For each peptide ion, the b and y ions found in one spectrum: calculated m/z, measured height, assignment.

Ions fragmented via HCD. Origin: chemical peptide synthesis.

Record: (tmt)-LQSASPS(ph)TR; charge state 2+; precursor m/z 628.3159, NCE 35
```
175.119;100 y1
276.167;39 y2
343.254;42 b1
471.313;19 b2
629.382;32 b4
716.414;67 b5
```

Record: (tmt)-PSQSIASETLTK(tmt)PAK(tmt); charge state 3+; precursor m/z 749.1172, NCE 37
```
376.276;34 y1
414.255;9 b2
447.313;7 y2
451.315;12 y4++
501.839;15 y5++
542.314;14 b3
544.366;100 y3
558.381;9 y6++
608.905;14 y7++
629.346;18 b4
673.426;3 y8++
742.430;18 b5
752.461;9 y10++
809.003;4 y11++
813.467;15 b6
851.493;38 b12++
852.519;14 y12++
900.499;8 b7
901.624;11 y4
916.548;6 y13++
935.538;4 b14++
960.064;4 y14++
1002.671;11 y5
1029.541;14 b8
1115.755;5 y6
1130.589;13 b9
1216.803;5 y7
1243.673;6 b10
1344.721;7 b11
1432.878;5 y9
1503.915;5 y10
```

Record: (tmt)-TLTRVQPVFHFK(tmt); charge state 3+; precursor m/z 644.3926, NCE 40
```
330.705;22 y3++
331.218;19 b1
351.229;15 b4++
376.276;100 y1
404.239;7 y4++
444.302;18 b2
464.793;10 b6++
502.300;12 y6++
513.319;18 b7++
523.344;95 y2
545.350;12 b3
562.853;27 b8++
636.387;28 b9++
660.403;47 y3
701.451;6 b4
704.917;26 b10++
778.451;7 b11++
800.519;5 b5
800.980;6 y11++
807.471;30 y4
906.540;8 y5
928.578;11 b6
1003.593;27 y6
1124.699;10 b8
1131.651;20 y7
1271.767;15 b9
1408.826;6 b10
```

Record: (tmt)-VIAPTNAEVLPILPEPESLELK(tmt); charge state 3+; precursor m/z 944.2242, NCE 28
```
329.239;1 b1
376.276;6 y1
442.323;4 b2
489.360;6 y2
513.360;13 b3
522.811;24 y7++
618.402;7 y3
635.858;31 y9++
692.400;14 y10++
711.460;5 b5
731.486;2 y4
797.469;28 y12++
818.518;5 y5
825.503;7 b6
854.011;6 y13++
896.540;5 b7
1025.583;22 b8
1044.614;20 y7
1124.651;27 b9
1173.656;2 y8
1237.735;57 b10
1270.709;100 y9
1383.793;7 y10
1447.872;3 b12
1496.877;2 y11
1560.956;6 b13
1593.930;24 y12
1707.014;2 y13
```

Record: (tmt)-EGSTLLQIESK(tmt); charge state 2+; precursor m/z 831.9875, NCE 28
```
359.213;57 b1
376.276;41 y1
416.234;21 b2
463.308;100 y2
503.266;27 b3
592.350;67 y3
604.314;37 b4
705.434;49 y4
717.398;60 b5
830.482;59 b6
833.493;72 y5
946.577;35 y6
958.541;45 b7
1059.661;15 y7
1071.625;21 b8
1160.709;9 y8
1200.667;27 b9
1247.741;5 y9
1287.699;7 b10
1304.762;19 y10
```

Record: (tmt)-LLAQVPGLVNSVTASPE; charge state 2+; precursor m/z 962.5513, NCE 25
```
148.060;1 y1
245.113;100 y2
332.145;30 y3
343.254;2 b1
403.182;1 y4
456.338;4 b2
504.230;5 y5
527.375;3 b3
655.434;9 b4
754.502;100 b5
1021.661;17 b8
1120.729;24 b9
1170.600;6 y12
1234.772;7 b10
1321.804;6 b11
1420.873;16 b12
1521.920;7 b13
1592.957;15 b14
1679.989;30 b15
```

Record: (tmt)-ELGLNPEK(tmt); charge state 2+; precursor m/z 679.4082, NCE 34
```
359.213;58 b1
376.276;43 y1
472.297;33 b2
505.318;5 y2
529.318;33 b3
602.371;100 y3
642.402;43 b4
716.414;44 y4
756.445;77 b5
829.498;10 y5
853.498;2 b6
886.520;35 y6
982.541;17 b7
999.604;30 y7
```

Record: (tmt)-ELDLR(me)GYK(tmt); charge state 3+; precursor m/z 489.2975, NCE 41
```
359.213;23 b1
376.276;15 y1
383.742;3 y4++
435.766;1 b5++
440.284;100 y5++
472.297;13 b2
497.798;2 y6++
539.339;7 y2
554.340;3 y7++
587.324;80 b3
596.361;39 y3
700.408;6 b4
```

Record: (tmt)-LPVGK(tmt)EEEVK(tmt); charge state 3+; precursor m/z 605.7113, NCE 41
```
343.254;95 b1
376.276;39 y1
440.307;6 b2
475.344;25 y2
477.331;3 b5++
539.375;7 b3
541.852;4 b6++
596.397;3 b4
604.387;16 y3
606.374;12 b7++
610.369;5 y6++
638.879;27 y7++
670.895;10 b8++
688.414;10 y8++
720.429;2 b9++
733.429;15 y4
736.940;100 y9++
862.472;13 y5
1219.730;2 y6
1276.751;3 y7
```

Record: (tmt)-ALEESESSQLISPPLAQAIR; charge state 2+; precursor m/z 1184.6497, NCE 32
```
175.119;24 y1
288.203;4 y2
301.207;31 b1
359.240;8 y3
414.291;26 b2
487.299;8 y4
543.334;35 b3
558.336;11 y5
671.420;2 y6
672.377;34 b4
759.409;12 b5
768.473;9 y7
865.525;100 y8
888.451;28 b6
952.557;78 y9
975.483;16 b7
1062.515;11 b8
1065.641;24 y10
1178.726;16 y11
1190.574;22 b9
1303.658;26 b10
1306.784;6 y12
1393.816;7 y13
1416.742;24 b11
1480.848;8 y14
1503.774;17 b12
1609.891;2 y15
1696.923;4 y16
1825.965;1 y17
```

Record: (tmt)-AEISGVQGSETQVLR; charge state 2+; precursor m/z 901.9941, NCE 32
```
175.119;48 y1
288.203;8 y2
301.207;41 b1
387.271;6 y3
430.250;100 b2
515.330;21 y4
543.334;51 b3
616.378;28 y5
630.366;30 b4
687.387;28 b5
745.420;4 y6
786.456;41 b6
832.452;5 y7
889.474;21 y8
914.514;27 b7
971.536;9 b8
1017.532;21 y9
1058.568;7 b9
1116.601;6 y10
1173.622;20 y11
1187.611;13 b10
1260.654;41 y12
1288.658;5 b11
1373.738;22 y13
1416.717;6 b12
1502.781;15 y14
1515.785;5 b13
1628.869;8 b14
```

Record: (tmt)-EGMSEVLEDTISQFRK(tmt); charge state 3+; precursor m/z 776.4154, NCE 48
```
340.226;2 y3++
359.213;47 b1
376.276;66 y1
404.256;2 y4++
416.234;45 b2
447.772;3 y5++
504.314;3 y6++
532.377;4 y2
547.275;38 b3
554.837;16 y7++
612.351;3 y8++
634.307;35 b4
679.445;4 y3
733.414;5 y10++
763.349;100 b5
807.504;3 y4
847.470;1 y12++
862.418;41 b6
894.536;7 y5
975.502;8 b7
1007.620;3 y6
1104.544;4 b8
1108.668;8 y7
1219.571;8 b9
1223.695;4 y8
1352.737;3 y9
1465.821;2 y10
1564.890;1 y11
```

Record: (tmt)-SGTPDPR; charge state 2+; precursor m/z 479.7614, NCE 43
```
175.119;43 y1
272.172;100 y2
317.202;6 b1
374.224;6 b2
475.271;14 b3
687.351;23 b5
```